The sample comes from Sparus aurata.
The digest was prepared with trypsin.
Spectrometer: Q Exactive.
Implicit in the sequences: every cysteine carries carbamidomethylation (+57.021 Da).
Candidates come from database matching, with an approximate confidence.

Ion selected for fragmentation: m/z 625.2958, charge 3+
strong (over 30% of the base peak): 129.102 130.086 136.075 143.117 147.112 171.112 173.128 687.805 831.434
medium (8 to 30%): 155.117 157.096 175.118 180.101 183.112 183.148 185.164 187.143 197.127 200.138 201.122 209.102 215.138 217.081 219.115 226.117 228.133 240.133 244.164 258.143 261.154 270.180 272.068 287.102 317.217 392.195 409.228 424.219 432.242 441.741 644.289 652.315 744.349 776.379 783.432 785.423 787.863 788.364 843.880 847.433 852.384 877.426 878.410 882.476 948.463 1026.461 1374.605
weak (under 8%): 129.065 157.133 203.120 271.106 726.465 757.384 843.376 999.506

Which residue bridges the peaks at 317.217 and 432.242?
The step is 115.025; aspartate (D) has residue mass 115.027 and matches it.

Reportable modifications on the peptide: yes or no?
No modifications to list.

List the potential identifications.
1) GLESISNFYCRDDGLK | 99%

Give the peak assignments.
{"y1": 147.11, "y3": 317.22, "y4": 432.24, "y8": 1026.46, "y10++": 644.29, "y11": 1374.61, "y11++": 687.81, "y12++": 744.35, "y13++": 787.86, "y14++": 852.38, "b2": 171.11, "y1-H2O": 129.10, "y1-NH3": 130.09, "y14-H2O++": 843.38, "a2": 143.12, "Y immonium": 136.08, "y13++ isotope": 788.36, "y14-H2O++ isotope": 843.88}

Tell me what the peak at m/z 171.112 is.
Peak at m/z 171.112, assigned b2: the first 2 residues (GL), charge 1+.